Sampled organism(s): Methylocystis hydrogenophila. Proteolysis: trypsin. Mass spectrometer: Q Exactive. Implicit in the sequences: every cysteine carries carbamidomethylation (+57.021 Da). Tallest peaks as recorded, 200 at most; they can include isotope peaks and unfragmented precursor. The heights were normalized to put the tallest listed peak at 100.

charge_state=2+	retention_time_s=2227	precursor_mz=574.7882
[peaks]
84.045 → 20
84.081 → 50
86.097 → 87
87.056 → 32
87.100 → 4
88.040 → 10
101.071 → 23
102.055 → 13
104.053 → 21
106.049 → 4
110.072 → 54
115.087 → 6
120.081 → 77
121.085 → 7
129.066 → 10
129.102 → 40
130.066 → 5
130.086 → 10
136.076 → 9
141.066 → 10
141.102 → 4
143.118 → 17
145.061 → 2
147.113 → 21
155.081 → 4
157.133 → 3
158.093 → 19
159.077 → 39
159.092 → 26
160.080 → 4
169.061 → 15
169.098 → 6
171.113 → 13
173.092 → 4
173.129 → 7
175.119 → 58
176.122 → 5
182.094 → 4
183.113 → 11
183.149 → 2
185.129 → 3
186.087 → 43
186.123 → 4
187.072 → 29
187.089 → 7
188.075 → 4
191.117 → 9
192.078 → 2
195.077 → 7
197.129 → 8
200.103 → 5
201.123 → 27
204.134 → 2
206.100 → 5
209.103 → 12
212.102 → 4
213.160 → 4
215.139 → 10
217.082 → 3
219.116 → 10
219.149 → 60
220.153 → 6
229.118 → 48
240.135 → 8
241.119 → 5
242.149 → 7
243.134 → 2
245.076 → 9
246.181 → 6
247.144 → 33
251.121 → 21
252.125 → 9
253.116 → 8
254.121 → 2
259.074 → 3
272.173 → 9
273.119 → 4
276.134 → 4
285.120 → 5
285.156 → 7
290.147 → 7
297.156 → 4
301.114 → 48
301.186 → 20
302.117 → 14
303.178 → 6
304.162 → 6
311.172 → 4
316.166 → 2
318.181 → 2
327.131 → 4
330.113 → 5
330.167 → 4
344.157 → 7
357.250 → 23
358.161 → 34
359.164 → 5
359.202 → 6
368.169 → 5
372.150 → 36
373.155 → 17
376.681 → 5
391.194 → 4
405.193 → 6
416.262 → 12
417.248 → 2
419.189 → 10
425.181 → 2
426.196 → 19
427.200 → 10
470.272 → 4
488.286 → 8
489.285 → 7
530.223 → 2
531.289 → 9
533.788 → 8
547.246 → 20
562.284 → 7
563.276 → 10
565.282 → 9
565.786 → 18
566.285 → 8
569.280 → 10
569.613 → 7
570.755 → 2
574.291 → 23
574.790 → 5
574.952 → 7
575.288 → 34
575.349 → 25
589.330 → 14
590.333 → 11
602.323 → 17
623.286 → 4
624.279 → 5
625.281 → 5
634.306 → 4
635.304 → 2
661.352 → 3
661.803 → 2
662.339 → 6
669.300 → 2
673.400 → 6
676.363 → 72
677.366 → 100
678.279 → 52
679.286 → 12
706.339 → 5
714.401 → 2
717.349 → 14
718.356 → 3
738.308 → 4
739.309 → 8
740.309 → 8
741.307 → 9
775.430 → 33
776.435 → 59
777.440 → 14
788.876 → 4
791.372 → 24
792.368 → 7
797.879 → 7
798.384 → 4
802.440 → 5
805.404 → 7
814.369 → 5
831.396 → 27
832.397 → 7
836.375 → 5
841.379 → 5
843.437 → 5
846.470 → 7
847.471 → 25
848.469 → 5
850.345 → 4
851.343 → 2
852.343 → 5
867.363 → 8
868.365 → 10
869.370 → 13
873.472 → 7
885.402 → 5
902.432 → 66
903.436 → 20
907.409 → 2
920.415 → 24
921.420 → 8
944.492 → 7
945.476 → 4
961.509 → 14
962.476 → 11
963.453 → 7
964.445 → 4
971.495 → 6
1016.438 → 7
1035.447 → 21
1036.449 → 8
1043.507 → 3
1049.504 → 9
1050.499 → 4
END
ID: VFANDADLQR
P(correct): 0.99
Not ruled out: nothing close
Theoretical neutral mass: 1147.5622 Da; Mass error: -0.3 ppm; Bonds covered: 9 of 9; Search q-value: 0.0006; Observed mass: 1147.562 Da; Residues whose order the peaks leave open: none
Peak identities: 84.045 immonium Q-NH3, 86.097 immonium L/I, 87.056 immonium N, 87.100 immonium L/I 13C, 88.040 immonium D, 101.071 immonium Q, 120.081 immonium F, 121.085 immonium F 13C, 158.093 y1-NH3, 175.119 y1, 176.122 y1 13C, 219.149 a2, 220.153 a2 13C, 247.144 b2, 301.114 AND internal, 302.117 AND internal 13C, 303.178 y2, 318.181 b3, 372.150 ANDA internal, 373.155 ANDA internal 13C, 416.262 y3, 530.223 b5-NH3, 531.289 y4, 547.246 b5, 565.786 prec-H2O²⁺, 566.285 prec-H2O²⁺ 13C, 574.790 prec²⁺, 602.323 y5, 717.349 y6, 718.356 y6 13C, 814.369 y7-NH3, 831.396 y7, 832.397 y7 13C, 885.402 y8-NH3, 902.432 y8, 903.436 y8 13C, 1049.504 y9, 1050.499 y9 13C
Probably co-isolated: KEELDHGAEMLSHVK, 3+, precursor 574.95. Ions: 147.113 y1, 246.181 y2, 470.272 y4, 714.401 y6, 843.437 y7, 971.495 y9